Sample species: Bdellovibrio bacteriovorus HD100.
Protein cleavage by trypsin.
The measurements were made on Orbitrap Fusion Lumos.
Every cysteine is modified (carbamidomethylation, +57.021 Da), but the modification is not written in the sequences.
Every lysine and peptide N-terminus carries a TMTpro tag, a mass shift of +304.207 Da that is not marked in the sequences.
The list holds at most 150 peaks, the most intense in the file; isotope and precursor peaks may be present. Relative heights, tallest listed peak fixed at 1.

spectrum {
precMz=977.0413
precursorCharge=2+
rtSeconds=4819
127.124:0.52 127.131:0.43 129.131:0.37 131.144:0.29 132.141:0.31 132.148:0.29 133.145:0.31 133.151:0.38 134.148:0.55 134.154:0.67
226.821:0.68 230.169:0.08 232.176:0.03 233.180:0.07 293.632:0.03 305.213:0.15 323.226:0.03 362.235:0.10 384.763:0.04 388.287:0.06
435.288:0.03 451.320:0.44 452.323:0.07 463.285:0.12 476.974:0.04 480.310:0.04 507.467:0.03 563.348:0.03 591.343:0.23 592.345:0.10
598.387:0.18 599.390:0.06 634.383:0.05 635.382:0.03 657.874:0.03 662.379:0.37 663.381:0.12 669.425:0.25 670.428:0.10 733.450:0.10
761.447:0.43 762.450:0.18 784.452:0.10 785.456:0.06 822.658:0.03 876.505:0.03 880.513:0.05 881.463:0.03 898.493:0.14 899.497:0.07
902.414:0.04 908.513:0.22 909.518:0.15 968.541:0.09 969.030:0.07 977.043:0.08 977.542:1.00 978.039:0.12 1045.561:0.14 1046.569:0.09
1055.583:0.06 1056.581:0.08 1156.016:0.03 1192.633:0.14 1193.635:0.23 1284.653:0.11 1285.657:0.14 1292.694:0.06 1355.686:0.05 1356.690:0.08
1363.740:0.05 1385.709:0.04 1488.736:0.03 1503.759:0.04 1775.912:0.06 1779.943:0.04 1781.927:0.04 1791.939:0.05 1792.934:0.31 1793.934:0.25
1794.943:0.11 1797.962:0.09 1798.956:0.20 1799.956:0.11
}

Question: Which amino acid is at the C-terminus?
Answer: K = lysine.

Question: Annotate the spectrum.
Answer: 451.320 is y1, 598.387 is y2, 669.425 is y3, 784.452 is y4, 898.493 is y5, 1045.561 is y6, 1192.633 is y7, 362.235 is b1, 463.285 is b2, 591.343 is b3, 662.379 is b4, 761.447 is b5, 908.513 is b6, 1055.583 is b7, 1284.653 is b9, 1355.686 is b10, 881.463 is y5-NH3, 435.288 is a2, 563.348 is a3, 634.383 is a4, 733.450 is a5, 977.043 is prec^2, 305.213 is cleaved tag, 127.124 is reporter, 127.131 is reporter, 129.131 is reporter, 131.144 is reporter, 132.141 is reporter, 132.148 is reporter, 133.145 is reporter, 133.151 is reporter, 134.148 is reporter, 134.154 is reporter, 452.323 is y1 iso1, 592.345 is b3 iso1, 599.390 is y2 iso1, 635.382 is a4 iso1, 663.381 is b4 iso1, 670.428 is y3 iso1, 762.450 is b5 iso1, 785.456 is y4 iso1, 899.497 is y5 iso1, 909.518 is b6 iso1, 1046.569 is y6 iso1, 1056.581 is b7 iso1, 1285.657 is b9 iso1, 1356.690 is b10 iso1

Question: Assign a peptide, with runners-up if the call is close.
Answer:
* GTQAVFFNDAFK | 0.99

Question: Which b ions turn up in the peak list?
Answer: b1, b2, b3, b4, b5, b6, b7, b9 and b10.

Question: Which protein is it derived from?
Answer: uroporphyrinogen decarboxylase (hemE, Q6MHT6), residues 234 to 245.

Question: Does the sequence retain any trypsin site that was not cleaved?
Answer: No, none.